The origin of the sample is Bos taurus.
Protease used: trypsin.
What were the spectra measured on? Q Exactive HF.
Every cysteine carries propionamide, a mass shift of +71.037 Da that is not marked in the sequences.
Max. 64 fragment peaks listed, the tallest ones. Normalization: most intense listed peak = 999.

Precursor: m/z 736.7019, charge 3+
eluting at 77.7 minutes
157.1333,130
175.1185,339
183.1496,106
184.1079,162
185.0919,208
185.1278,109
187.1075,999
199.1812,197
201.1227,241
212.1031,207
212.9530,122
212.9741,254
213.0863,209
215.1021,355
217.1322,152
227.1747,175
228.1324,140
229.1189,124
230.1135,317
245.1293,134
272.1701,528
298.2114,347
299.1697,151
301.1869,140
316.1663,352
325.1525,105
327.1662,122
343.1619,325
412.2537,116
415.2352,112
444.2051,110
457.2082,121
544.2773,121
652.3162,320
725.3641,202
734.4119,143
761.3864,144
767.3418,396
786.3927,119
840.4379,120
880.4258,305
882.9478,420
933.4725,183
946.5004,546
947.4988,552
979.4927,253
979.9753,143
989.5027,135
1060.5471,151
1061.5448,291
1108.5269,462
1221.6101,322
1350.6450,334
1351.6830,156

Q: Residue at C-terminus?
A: It is arginine (R).

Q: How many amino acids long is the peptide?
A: Number of residues: 19.

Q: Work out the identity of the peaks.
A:
- 175.1185: y1 +R
- 272.1701: y2 +P
- 652.3162: y5 +NHE
- 767.3418: y6 +D
- 880.4258: y7 +L
- 979.4927: y8 +V
- 1108.5269: y9 +E
- 1221.6101: y10 +L
- 1350.6450: y11 +E
- 725.3641: y12++ +V
- 882.9478: y15++ +PFA
- 933.4725: y16++ +T
- 215.1021: b2 +DV
- 343.1619: b3 +Q
- 444.2051: b4 +T
- 325.1525: b3-H2O
- 840.4379: b8-H2O
- 187.1075: a2
- 201.1227: int VE-CO
- 212.1031: int QT-H2O
- 217.1322: int PF-CO
- 228.1324: int VQ
- 229.1189: int VE
- 230.1135: int QT
- 245.1293: int PF
- 316.1663: int PFA
- 327.1662: int QTP
- 415.2352: int PFAV
- 544.2773: int PFAVE

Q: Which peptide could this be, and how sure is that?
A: DVQTPFAVELEVLDNHEPR, very high

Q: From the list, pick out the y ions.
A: y1, y2, y5, y6, y7, y8, y9, y10, y11, y12, y15 and y16.

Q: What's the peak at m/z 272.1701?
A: The identity of the m/z 272.1701 peak is y2: the last 2 residues (PR), charge 1+.

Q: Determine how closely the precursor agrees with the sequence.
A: The calculated value is m/z 736.7026, and the resulting error is -0.9 ppm.